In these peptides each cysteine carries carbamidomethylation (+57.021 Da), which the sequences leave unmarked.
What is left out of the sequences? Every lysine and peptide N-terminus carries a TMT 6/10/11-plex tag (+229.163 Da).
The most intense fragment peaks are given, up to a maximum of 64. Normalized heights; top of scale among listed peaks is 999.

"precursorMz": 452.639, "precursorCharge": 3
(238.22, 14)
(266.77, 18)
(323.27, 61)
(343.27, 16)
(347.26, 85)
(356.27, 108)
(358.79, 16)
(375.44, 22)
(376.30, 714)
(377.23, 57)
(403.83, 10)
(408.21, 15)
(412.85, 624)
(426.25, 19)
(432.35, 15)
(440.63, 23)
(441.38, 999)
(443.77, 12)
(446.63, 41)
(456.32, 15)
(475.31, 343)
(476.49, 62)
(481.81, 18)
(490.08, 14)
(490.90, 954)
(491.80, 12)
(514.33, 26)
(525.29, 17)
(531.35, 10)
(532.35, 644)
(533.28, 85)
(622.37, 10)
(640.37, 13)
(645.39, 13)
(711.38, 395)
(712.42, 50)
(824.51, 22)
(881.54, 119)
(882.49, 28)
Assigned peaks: 323.27 [y4++]; 347.26 [b5-H2O++]; 356.27 [b5++]; 376.30 [y1]; 377.23 [y1 13C]; 412.85 [b6++]; 441.38 [b7++]; 446.63 [prec-H2O+++]; 475.31 [y2]; 476.49 [y2 13C]; 490.90 [b8++]; 514.33 [y3-H2O]; 532.35 [y3]; 533.28 [y3 13C]; 640.37 [b4]; 645.39 [y4]; 711.38 [b5]; 712.42 [b5 13C]; 824.51 [b6]; 881.54 [b7]; 882.49 [b7 13C]
Hits:
1) LLPSALGVK (very high)
PTMs: only the fixed ones
Chemical formula: C58[13C]8H116N12[15N]2O15
Calculated mass: 1354.8954 Da
Share of listed intensity explained: 95%
Bonds covered: 5 of 8
Protein match: Chromodomain-helicase-DNA-binding protein 3 (CHD3, Q12873)
Residues: 40-48
Protein's organism: Homo sapiens
Neutral mass: 1354.895 Da
Order not shown by the fragments: L1-S4

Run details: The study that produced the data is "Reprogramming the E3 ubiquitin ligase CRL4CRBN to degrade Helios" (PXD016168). The specimen is from Homo sapiens. Recorded for this sample: run type: fraction series; strain: Jurkat; material: cells; health: T-cell acute lymphoblastic leukemia cell line; time: 4 hours; tmt channels: vehicle (DMSO) x3, ALV1 1 µM, ALV2 1 µM; fraction: 6. The proteins underwent trypsin digestion. Note that the data were acquired on Orbitrap Fusion Lumos with CID fragmentation. Expect fragment mass errors of up to 0.5 m/z.